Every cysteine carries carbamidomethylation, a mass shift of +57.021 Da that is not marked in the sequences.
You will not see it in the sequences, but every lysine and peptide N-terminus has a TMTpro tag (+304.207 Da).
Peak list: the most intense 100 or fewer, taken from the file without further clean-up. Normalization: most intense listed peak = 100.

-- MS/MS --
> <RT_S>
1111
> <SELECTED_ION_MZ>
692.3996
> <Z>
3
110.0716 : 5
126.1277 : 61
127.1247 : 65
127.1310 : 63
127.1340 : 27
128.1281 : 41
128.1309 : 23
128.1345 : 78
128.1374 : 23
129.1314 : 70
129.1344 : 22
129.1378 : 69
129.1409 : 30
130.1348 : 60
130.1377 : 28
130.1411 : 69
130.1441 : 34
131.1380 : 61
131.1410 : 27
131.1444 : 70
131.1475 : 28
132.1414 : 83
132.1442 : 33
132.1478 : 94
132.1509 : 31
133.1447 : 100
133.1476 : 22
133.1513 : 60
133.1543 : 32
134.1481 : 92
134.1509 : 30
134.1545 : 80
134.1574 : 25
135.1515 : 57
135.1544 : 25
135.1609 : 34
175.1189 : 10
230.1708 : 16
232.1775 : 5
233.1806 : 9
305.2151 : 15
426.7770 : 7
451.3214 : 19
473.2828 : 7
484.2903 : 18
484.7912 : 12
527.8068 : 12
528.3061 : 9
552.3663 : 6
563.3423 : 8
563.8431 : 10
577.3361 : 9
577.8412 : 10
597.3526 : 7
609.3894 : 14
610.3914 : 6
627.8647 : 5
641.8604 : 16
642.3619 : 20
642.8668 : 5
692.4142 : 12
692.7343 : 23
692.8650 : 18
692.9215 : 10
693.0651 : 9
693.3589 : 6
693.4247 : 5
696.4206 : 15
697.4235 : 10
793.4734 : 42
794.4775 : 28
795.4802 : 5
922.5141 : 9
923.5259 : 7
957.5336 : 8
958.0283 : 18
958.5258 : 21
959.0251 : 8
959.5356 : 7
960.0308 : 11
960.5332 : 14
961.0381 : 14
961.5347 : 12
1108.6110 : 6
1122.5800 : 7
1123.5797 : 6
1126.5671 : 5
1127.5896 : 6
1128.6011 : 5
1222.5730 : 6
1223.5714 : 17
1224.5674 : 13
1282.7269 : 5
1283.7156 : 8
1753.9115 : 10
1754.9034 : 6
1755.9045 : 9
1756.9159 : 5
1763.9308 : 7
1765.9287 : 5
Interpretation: KDDSVEPSGTK
Probability: 0.99
PTMs: only the fixed ones | Molecular formula: C71[13C]21H154N16[15N]6O30 | Monoisotopic mass: 2074.1728 Da | Mass error: +2.0 ppm | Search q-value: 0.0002 | Source protein: E3 ubiquitin-protein ligase HERC2 (HERC2, O95714) | Position in protein: 62-72 | Organism: Homo sapiens | Measured neutral mass: 2074.177 Da
Explained peaks: y1 (451.32), y2 (552.37), y3 (609.39), y4 (696.42), y5 (793.47), y6 (922.51), y8 (1108.61), b2^2+ (426.78), b3^2+ (484.29), b4^2+ (527.81), b5^2+ (577.34), b6 (1282.73), b6^2+ (641.86), tag ion (305.22), reporter (126.13), reporter (127.12), reporter (127.13), reporter (127.13), reporter (128.13), reporter (128.13), reporter (128.13), reporter (128.14), reporter (129.13), reporter (129.13), reporter (129.14), reporter (129.14), reporter (130.13), reporter (130.14), reporter (130.14), reporter (130.14), reporter (131.14), reporter (131.14), reporter (131.14), reporter (131.15), reporter (132.14), reporter (132.14), reporter (132.15), reporter (132.15), reporter (133.14), reporter (133.15), reporter (133.15), reporter (133.15), reporter (134.15), reporter (134.15), reporter (134.15), reporter (134.16), reporter (135.15), reporter (135.15), reporter (135.16), b3^2+ 13C (484.79), b4^2+ 13C (528.31), b5^2+ 13C (577.84), y3 13C (610.39), b6^2+ 13C (642.36), b6^2+ 13C2 (642.87), y4 13C (697.42), y5 13C (794.48), y5 13C2 (795.48)

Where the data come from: Organism(s): Homo sapiens. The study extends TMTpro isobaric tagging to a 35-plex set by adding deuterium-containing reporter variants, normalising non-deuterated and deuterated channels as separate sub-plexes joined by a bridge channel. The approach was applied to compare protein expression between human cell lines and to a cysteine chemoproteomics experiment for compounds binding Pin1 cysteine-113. Sample details: material: cells. Protein cleavage by trypsin. Fragmentation type: HCD.